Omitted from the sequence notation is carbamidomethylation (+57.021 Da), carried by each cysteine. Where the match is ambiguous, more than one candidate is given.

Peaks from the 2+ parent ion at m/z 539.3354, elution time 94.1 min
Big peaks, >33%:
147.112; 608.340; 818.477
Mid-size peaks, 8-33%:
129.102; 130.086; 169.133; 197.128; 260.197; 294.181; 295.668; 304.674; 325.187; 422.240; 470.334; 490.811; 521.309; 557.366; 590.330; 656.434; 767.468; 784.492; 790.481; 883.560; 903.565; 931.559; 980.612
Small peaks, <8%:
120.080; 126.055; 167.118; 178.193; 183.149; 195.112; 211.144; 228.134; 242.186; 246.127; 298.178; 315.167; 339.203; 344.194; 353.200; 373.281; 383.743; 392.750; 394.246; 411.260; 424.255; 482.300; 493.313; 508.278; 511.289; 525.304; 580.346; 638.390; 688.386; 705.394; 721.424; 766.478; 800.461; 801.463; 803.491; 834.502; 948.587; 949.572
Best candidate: PPVQVSPLIK (confidence 0.99)
Chemical formula: C51H88N12O13 | Theoretical neutral mass: 1076.6594 Da | Precursor error: -2.9 ppm | Bonds covered: 9 of 9 | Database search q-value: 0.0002 | Taxon: Homo sapiens | Observed mass: 1076.656 Da | Specificity: one end was not made by the enzyme
Annotated peaks:
- 147.112: y1
- 260.197: y2
- 373.281: y3
- 470.334: y4
- 557.366: y5
- 656.434: y6
- 784.492: y7
- 392.750: y7++
- 883.560: y8
- 980.612: y9
- 490.811: y9++
- 195.112: b2
- 294.181: b3
- 422.240: b4
- 521.309: b5
- 608.340: b6
- 705.394: b7
- 818.477: b8
- 931.559: b9
- 129.102: y1-H2O
- 130.086: y1-NH3
- 242.186: y2-H2O
- 766.478: y7-H2O
- 767.468: y7-NH3
- 383.743: y7-H2O++
- 482.300: y9-NH3++
- 590.330: b6-H2O
- 800.461: b8-H2O
- 167.118: a2
- 394.246: a4
- 493.313: a5
- 580.346: a6
- 790.481: a8
- 903.565: a9
- 169.133: internal PV-CO
- 183.149: internal PL-CO
- 197.128: internal PV
- 211.144: internal PL
- 228.134: internal VQ
- 298.178: internal SPL
- 315.167: internal QVS
- 325.187: internal PVQ
- 411.260: internal SPLI
- 424.255: internal PVQV
- 511.289: internal PVQVS

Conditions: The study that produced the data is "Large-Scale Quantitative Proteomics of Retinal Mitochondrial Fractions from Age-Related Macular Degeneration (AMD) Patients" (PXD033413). Origin (species): Homo sapiens. Digested with trypsin. The instrument used was Orbitrap Fusion Lumos.